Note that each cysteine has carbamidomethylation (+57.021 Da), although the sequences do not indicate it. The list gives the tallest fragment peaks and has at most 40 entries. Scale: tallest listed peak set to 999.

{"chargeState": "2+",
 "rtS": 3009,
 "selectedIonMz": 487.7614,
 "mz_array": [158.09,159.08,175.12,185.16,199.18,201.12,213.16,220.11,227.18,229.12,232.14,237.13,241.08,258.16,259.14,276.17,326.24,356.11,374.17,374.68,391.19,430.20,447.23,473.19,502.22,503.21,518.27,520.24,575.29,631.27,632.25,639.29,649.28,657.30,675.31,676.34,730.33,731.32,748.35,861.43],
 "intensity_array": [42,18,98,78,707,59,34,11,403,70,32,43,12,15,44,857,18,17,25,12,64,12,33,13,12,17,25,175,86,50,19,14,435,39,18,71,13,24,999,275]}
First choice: ILVEEDTR (0.99)
Mass error: +0.2 ppm
Share of listed intensity explained: 91%
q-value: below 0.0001
Protein match: Polysaccharide biosynthesis/export protein (SPO1756, Q5LSL1)
Protein's organism: Ruegeria pomeroyi
Order not shown by the fragments: none
Explained peaks: 175.12 (y1); 276.17 (y2); 391.19 (y3); 520.24 (y4); 649.28 (y5); 748.35 (y6); 374.68 (y6 2+); 861.43 (y7); 227.18 (b2); 326.24 (b3); 158.09 (y1-NH3); 258.16 (y2-H2O); 259.14 (y2-NH3); 374.17 (y3-NH3); 502.22 (y4-H2O); 503.21 (y4-NH3); 631.27 (y5-H2O); 632.25 (y5-NH3); 730.33 (y6-H2O); 731.32 (y6-NH3); 199.18 (a2); 185.16 (int(LV-CO)); 201.12 (int(VE-CO)); 213.16 (int(LV)); 229.12 (int(VE)); 473.19 (int(VEED))
Another precursor seems to contribute: VHTSYSITGANTGR/3 at m/z 488.58, with 232.14 (y2); 237.13 (b2); 447.23 (y4); 518.27 (y5); 575.29 (y6); 675.31 (b6); 676.34 (y7)

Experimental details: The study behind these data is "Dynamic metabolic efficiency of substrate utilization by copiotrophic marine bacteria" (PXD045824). The study's record names Alteromonas macleodii and Ruegeria pomeroyi DSS-3. Experimental condition: strain: DSS-3; material: cells; medium: acetate. Digestion protease: trypsin. MS instrument: Orbitrap Fusion.